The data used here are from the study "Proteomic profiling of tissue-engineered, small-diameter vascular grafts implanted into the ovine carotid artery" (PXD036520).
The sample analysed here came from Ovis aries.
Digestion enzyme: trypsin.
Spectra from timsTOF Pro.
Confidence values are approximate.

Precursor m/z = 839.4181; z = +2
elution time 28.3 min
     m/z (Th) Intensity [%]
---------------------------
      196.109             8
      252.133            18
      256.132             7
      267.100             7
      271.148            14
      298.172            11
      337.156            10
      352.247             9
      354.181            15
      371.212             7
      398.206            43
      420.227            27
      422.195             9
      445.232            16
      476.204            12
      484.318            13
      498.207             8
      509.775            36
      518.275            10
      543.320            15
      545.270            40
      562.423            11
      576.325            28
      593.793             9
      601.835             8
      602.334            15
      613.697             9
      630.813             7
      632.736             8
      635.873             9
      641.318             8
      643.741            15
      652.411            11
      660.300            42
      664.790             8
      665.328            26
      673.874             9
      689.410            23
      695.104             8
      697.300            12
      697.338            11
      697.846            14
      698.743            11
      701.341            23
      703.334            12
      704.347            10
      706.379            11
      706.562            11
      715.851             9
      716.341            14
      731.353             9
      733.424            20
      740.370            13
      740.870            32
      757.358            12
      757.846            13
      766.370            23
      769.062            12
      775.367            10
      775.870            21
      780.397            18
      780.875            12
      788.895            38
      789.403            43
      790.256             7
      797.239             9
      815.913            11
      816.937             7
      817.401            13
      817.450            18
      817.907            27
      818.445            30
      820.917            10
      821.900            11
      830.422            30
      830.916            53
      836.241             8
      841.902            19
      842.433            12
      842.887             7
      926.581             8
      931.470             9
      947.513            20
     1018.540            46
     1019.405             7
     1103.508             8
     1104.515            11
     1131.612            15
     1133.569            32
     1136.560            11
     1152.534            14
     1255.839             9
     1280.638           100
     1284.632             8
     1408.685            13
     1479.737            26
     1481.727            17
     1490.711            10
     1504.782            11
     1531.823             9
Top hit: TPAQFDAEELRAAMK
Posterior probability: 0.99
Other contenders: none in contention
Chemical formula: C72H116N20O24S | Theoretical neutral mass: 1676.8192 Da | Cleavages seen: 13 of 14 | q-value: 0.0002 | Measured neutral mass: 1676.822 Da
Ion assignments: {"420.227": "y(4)", "576.325": "y(5)", "689.410": "y(6)", "818.445": "y(7)", "947.513": "y(8)", "1018.540": "y(9)", "509.775": "y(9)++", "1133.569": "y(10)", "1280.638": "y(11)", "1408.685": "y(12)", "1479.737": "y(13)", "740.370": "y(13)++", "788.895": "y(14)++", "398.206": "b(4)", "545.270": "b(5)", "660.300": "b(6)", "665.328": "b(12)++", "766.370": "b(14)++", "731.353": "y(13)-H2O++", "252.133": "b(3)-H2O", "757.358": "b(14)-H2O++", "757.846": "b(14)-NH3++", "830.422": "p-H2O++", "830.916": "p-NH3++", "789.403": "y(14)++ isotope"}